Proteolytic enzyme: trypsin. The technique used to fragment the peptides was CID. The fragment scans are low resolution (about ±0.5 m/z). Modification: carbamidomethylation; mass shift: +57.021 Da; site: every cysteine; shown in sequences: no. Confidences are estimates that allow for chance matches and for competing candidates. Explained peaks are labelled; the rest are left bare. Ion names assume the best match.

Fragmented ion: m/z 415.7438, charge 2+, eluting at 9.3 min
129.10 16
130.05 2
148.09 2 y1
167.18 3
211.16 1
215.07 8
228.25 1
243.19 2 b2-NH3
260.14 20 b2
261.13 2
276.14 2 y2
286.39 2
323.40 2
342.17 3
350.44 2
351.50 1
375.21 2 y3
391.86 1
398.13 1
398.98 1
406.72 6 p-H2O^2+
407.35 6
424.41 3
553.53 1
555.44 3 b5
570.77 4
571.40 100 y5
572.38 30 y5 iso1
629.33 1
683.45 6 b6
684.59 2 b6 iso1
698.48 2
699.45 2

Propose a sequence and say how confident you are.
{"MKPVVKE": "98%"}

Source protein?
General stress protein 17M (yflT, P80241), residues 1 to 7.

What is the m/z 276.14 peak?
The peak at m/z 276.14 belongs to y2, i.e. the last 2 residues (KE), charge 1+.

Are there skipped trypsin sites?
The peptide has 1, after K6.